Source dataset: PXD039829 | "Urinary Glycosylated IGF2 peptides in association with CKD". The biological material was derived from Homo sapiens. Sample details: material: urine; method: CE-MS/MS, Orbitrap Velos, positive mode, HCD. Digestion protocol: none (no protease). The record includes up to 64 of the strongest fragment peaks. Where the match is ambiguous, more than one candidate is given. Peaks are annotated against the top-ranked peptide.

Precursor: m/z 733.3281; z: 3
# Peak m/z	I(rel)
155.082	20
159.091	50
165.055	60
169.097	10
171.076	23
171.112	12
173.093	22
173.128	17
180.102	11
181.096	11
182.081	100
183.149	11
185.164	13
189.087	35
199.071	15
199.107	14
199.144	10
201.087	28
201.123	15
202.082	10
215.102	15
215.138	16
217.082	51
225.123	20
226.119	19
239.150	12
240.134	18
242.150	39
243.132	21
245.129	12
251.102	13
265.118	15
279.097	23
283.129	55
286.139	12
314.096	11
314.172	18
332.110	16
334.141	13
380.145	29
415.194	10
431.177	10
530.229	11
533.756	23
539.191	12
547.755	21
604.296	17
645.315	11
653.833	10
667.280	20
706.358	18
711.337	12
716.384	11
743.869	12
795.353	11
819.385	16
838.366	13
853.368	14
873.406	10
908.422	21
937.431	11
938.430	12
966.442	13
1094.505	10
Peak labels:
| m/z | ion |
|---|---|
| 182.081 | y1 |
| 283.129 | y2 |
| 242.150 | b2 |
| 908.422 | b8 |
| 1094.505 | b9 |
| 547.755 | b9^2 |
| 604.296 | b10^2 |
| 653.833 | b11^2 |
| 711.337 | b12^2 |
| 819.385 | b14^2 |
| 265.118 | y2-H2O |
| 380.145 | y3-H2O |
| 225.123 | b2-NH3 |
| 645.315 | b11-NH3^2 |
| 314.096 | int DTD-H2O |
| 332.110 | int DTD |
| 415.194 | int KGND |
| 431.177 | int VDTD |
| 159.091 | imm W |
ID: LQKGNDDHWIVDTDYDTY, probability 0.99
Modifications: none; Molecular formula: C97H136N24O35; Mass error: +1.1 ppm; Explained intensity: 38%; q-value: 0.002; From protein: Retinol-binding protein 4 (RBP4, P02753); Location: 115-132; Measured neutral mass: 2196.962 Da; Residues the ladder does not order: L1-Q2, K3-H8, T13-D14, Y15-D16